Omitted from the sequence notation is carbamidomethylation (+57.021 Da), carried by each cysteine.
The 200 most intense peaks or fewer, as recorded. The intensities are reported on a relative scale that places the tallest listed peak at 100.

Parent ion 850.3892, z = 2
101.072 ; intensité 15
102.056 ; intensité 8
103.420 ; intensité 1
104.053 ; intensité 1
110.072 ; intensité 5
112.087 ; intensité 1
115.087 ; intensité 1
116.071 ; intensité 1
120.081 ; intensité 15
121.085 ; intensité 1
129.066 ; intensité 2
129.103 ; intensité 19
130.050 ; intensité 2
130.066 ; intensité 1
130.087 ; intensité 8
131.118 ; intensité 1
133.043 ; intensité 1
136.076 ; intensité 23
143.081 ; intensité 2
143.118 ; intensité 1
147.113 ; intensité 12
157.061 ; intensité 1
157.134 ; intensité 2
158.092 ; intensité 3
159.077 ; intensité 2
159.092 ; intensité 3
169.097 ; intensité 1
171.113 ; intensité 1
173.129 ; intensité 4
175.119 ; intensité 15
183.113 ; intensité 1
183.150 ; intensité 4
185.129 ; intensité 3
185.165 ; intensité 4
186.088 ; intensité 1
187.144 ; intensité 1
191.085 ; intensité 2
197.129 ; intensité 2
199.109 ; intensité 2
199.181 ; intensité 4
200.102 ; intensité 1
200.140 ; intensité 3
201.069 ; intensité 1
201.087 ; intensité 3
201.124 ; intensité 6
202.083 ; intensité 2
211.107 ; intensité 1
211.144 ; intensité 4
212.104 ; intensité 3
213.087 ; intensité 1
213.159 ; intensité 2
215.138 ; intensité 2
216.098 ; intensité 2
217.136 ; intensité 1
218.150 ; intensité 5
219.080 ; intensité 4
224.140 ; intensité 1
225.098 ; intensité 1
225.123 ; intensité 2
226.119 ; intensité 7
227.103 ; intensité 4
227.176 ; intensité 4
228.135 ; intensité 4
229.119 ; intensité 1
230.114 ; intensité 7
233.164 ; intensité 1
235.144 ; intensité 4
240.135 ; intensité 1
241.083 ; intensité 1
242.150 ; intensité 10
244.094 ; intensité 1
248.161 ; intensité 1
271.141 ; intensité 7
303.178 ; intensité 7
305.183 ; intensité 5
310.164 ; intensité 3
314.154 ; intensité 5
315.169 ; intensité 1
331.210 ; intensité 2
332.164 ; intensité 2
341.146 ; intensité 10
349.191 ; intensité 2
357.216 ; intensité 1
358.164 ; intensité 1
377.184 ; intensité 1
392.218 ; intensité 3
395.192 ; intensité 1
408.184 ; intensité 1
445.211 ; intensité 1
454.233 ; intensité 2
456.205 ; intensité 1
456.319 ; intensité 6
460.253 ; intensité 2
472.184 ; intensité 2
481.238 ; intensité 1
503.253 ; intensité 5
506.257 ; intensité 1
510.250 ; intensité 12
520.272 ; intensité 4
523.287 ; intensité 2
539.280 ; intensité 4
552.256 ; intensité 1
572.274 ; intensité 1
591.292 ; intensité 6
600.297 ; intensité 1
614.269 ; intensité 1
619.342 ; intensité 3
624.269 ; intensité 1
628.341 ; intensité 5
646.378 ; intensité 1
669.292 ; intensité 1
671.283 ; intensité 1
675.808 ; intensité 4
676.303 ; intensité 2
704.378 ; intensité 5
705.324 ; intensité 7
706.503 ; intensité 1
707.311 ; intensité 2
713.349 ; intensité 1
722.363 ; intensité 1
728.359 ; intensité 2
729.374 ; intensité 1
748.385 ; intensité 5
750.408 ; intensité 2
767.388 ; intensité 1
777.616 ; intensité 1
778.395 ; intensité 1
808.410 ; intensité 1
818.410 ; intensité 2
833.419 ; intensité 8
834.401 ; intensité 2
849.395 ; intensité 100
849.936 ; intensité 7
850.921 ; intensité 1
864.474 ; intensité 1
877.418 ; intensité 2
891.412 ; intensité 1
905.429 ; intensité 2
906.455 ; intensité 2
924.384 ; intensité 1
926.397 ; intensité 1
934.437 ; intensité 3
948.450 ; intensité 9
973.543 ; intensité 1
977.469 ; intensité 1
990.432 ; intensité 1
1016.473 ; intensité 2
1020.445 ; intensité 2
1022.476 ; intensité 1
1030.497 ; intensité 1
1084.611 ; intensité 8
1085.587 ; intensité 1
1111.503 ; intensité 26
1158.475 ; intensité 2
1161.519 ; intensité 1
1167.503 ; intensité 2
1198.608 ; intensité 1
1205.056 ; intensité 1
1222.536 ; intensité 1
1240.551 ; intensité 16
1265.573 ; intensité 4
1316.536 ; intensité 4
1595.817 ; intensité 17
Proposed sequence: MSLQEYDELMEGVR
Chance of being right: 99%
Mods: none
Elemental formula: C71H114N18O26S2
Monoisotopic mass: 1698.7593 Da
Precursor error: +2.7 ppm
Matched intensity: 24%
Backbone bonds with an ion: 11 of 13
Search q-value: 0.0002
Organism: Trypanosoma brucei
Neutral mass: 1698.764 Da
Order taken from the database: M1-S2, G12-V13
Assignments: y1 175.12, y3 331.21, y4 460.25, y5 591.29, y6 704.38, y7 833.42, y8 948.45, y9 1111.50, y10 1240.55, b2 219.08, b3 332.16, y1-NH3 158.09, y11-H2O++ 675.81, b2-H2O 201.07, b3-H2O 314.15, a2 191.09, int(DEL) 358.16, imm Q 101.07, imm E 102.06, imm M 104.05, imm R-NH3 112.09, imm Y 136.08

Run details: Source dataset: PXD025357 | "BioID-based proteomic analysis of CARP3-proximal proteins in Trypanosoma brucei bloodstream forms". The biological source of the sample is Trypanosoma brucei. The study asks which proteins lie close to the flagellar tip protein CARP3, which is needed for social motility and tsetse fly salivary gland colonization in Trypanosoma brucei. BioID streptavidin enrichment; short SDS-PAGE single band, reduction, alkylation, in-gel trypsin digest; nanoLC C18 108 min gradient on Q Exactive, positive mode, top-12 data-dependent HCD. The sample: material: cells; time: bloodstream form. Protein digestion was performed with trypsin. Mass spectrometer used: Q Exactive. Fragment peaks have been charge-reduced to 1+ wherever their charge could be determined.